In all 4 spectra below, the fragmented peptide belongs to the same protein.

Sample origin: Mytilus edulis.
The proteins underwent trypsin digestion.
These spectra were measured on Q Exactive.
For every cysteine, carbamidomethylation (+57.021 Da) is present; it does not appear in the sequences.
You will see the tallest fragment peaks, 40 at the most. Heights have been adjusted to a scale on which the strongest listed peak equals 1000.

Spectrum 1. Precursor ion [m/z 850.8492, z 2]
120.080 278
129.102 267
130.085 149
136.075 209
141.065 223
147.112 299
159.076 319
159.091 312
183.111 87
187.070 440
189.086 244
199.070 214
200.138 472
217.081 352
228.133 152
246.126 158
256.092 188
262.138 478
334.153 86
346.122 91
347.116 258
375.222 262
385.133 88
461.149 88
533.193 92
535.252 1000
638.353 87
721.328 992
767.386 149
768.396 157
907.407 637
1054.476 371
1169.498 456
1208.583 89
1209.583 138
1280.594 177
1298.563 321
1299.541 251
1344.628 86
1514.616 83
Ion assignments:
y1 147.112
y2 262.138
y3 375.222
y4 535.252
y5 721.328
y6 907.407
y7 1054.476
y8 1169.498
y11 1514.616
b2 187.070
y1-H2O 129.102
y1-NH3 130.085
b3-H2O 256.092
b4-H2O 385.133
a2 159.076
int(ES-CO) 189.086
int(ES-H2O) 199.070
int(ES) 217.081
int(FW) 334.153
int(ESE) 346.122
int(WC) 347.116
int(SEED) 461.149
int(WWC) 533.193
imm F 120.080
imm W 159.091
Candidates, best first:
#1 GESEEDFWWCIDK, 99%

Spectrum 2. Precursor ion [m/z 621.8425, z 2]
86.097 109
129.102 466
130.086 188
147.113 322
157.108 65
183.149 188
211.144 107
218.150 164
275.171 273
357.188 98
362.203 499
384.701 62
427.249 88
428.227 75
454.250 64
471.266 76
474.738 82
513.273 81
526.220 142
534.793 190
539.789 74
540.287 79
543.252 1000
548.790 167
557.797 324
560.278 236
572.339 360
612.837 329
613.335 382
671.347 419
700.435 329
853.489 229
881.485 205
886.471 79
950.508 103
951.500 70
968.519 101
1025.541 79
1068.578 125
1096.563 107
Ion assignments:
y1 147.113
y2 218.150
y3 275.171
y4 362.203
y6 572.339
y7 700.435
b3 357.188
b4 428.227
b5 543.252
b6 671.347
b7²⁺ 384.701
b8 881.485
b9 968.519
b10 1025.541
b10²⁺ 513.273
b11²⁺ 548.790
y1-H2O 129.102
y1-NH3 130.086
y11-H2O 1068.578
y11-H2O²⁺ 534.793
b5-NH3 526.220
b9-H2O 950.508
b11-H2O²⁺ 539.789
a8 853.489
prec-H2O²⁺ 612.837
prec-NH3²⁺ 613.335
int(PL-CO) 183.149
int(PL) 211.144
imm L/I 86.097
b11-H2O²⁺ isotope 540.287
Candidates, best first:
#1 RAEADKPLSGAK, 99%

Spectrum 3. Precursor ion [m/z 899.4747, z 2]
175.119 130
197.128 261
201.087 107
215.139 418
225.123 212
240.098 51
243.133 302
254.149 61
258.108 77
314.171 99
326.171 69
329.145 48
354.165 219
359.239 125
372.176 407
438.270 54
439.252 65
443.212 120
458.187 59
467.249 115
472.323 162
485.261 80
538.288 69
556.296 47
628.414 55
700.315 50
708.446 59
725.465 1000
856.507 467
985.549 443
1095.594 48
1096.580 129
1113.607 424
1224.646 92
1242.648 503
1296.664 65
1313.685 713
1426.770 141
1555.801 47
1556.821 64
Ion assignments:
y1 175.119
y3 359.239
y4 472.323
y6 628.414
y7 725.465
y8 856.507
y9 985.549
y10 1113.607
y11 1242.648
y12 1313.685
y13 1426.770
y14 1555.801
b2 243.133
b3 372.176
b4 485.261
b5 556.296
y7-NH3 708.446
y10-H2O 1095.594
y10-NH3 1096.580
y11-H2O 1224.646
y12-NH3 1296.664
b2-H2O 225.123
b3-H2O 354.165
b4-H2O 467.249
b5-H2O 538.288
a2 215.139
int(AE) 201.087
int(EQ-H2O) 240.098
int(PGV) 254.149
int(EQ) 258.108
int(EIA) 314.171
int(AEQ) 329.145
int(PGVIA) 438.270
int(EIAE) 443.212
int(AEQE) 458.187
Candidates, best first:
#1 EIEIAEQEMPGVIALR, 99%

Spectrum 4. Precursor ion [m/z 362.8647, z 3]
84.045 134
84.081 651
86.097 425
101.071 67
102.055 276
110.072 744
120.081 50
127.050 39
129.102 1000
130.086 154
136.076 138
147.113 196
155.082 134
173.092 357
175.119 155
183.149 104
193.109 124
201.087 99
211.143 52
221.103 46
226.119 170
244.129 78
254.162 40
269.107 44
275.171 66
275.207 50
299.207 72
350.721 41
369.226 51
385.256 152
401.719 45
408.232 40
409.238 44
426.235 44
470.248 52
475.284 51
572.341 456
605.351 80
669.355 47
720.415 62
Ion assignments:
y1 147.113
y3 275.171
y5 475.284
y6 572.341
y7²⁺ 350.721
y8²⁺ 408.232
b2 201.087
y1-H2O 129.102
y1-NH3 130.086
a2 173.092
a3 244.129
int(PLSGA) 426.235
imm E-H2O 84.045
imm K-NH3 84.081
imm L/I 86.097
imm E 102.055
Candidates, best first:
#1 AEADKPLSGAK, 99%

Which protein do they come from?
Adenosylhomocysteinase (MEDL_33591, A0A8S3SIQ8).

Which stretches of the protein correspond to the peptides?
EIEIAEQEMPGVIALR (42-57), RAEADKPLSGAK (59-70), AEADKPLSGAK (60-70), GESEEDFWWCIDK (125-137).

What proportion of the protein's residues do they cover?
9% (41 of 453 residues).